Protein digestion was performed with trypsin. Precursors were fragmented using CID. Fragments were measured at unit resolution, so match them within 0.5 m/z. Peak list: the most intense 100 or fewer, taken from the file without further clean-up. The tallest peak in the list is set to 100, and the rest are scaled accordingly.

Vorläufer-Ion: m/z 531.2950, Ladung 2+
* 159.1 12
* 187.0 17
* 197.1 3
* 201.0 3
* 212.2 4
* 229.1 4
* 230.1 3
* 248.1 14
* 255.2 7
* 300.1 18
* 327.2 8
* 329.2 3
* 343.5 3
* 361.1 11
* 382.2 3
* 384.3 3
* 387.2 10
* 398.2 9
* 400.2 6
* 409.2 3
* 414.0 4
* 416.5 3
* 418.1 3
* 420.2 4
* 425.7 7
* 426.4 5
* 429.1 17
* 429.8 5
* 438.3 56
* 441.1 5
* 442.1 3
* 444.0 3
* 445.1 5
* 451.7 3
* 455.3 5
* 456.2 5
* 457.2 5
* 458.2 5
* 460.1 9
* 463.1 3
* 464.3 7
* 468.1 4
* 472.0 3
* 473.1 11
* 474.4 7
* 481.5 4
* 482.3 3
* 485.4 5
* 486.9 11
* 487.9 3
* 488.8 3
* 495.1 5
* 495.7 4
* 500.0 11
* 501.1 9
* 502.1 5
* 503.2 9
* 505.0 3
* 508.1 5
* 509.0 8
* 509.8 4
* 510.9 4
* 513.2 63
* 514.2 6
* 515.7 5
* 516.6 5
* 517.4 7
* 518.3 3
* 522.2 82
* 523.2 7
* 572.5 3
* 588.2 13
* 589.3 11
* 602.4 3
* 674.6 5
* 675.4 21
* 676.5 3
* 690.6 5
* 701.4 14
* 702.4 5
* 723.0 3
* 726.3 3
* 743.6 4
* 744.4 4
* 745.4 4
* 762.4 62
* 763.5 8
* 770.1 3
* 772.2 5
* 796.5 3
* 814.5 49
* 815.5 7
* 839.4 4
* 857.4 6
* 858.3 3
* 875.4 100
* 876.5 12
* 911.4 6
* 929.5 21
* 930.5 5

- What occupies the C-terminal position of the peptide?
  Asparagine, written N.

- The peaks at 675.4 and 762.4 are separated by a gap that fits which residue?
  Measured gap 87.0 versus residue mass 87.0: a match to serine (S).

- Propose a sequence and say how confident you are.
  SVLSSKVIDN [0.99]

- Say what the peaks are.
    248.1 y2
  361.1 y3
  460.1 y4
  588.2 y5
  675.4 y6
  762.4 y7
  875.4 y8
  438.3 y8(2+)
  187.0 b2
  300.1 b3
  387.2 b4
  602.4 b6
  701.4 b7
  814.5 b8
  929.5 b9
  796.5 b8-H2O
  159.1 a2
  522.2 p-H2O(2+)
  676.5 y6 iso1
  702.4 b7 iso1
  763.5 y7 iso1
  815.5 b8 iso1
  876.5 y8 iso1
  930.5 b9 iso1

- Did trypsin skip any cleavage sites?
  The chain stayed uncut after K6, which makes 1.

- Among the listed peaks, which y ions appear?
  y2, y3, y4, y5, y6, y7 and y8.

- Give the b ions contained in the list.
  b2, b3, b4, b6, b7, b8 and b9.

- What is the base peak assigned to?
  The ion y8 accounts for m/z 875.4: the last 8 residues (LSSKVIDN), charge 1+.